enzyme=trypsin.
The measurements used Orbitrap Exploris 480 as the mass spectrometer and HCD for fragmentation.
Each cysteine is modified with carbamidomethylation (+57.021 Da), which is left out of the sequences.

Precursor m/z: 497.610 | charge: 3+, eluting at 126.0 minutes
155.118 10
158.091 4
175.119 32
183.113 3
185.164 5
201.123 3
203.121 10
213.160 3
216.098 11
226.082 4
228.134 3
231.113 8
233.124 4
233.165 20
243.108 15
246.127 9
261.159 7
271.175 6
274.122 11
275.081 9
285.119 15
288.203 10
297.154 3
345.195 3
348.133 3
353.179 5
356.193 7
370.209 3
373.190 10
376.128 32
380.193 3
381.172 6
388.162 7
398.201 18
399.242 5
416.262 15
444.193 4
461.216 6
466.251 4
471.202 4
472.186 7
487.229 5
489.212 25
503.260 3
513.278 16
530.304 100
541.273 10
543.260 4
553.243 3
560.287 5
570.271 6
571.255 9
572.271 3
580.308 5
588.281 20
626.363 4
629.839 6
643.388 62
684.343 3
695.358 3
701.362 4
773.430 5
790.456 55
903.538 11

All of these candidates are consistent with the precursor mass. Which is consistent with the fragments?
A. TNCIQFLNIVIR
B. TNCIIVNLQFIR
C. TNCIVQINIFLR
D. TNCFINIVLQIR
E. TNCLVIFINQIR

Pick E, TNCLVIFINQIR. Match counts for b and y ions: 5 for A, 7 for B, 7 for C, 5 for D and 12 for E.

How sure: confident
Assignments: 530.304 y4 | 643.388 y5 | 790.456 y6 | 376.128 b3 | 175.119 y1 | 489.212 b4 | 233.165 IF-28 internal | 588.281 b5 | 513.278 y4-17 | 243.108 NQ internal | 416.262 y3 | 274.122 CL internal | 216.098 b2 | 903.538 y7 | 288.203 y2 | 373.190 CLV internal | 571.255 b5-17 | 275.081 NC internal | 246.127 CL-28 internal | 388.162 NCL internal | 356.193 INQ internal | 472.186 b4-17 | 261.159 IF internal | 570.271 b5-18 | 271.175 y2-17 | 461.216 a4 | 185.164 LV-28 internal | 773.430 y6-17 | 487.229 NCLV internal | 560.287 a5 | 158.091 y1-17 | 701.362 b6 | 626.363 y5-17 | 471.202 b4-18 | 684.343 b6-17 | 228.134 IN internal | 213.160 LV internal | 503.260 FINQ internal | 348.133 a3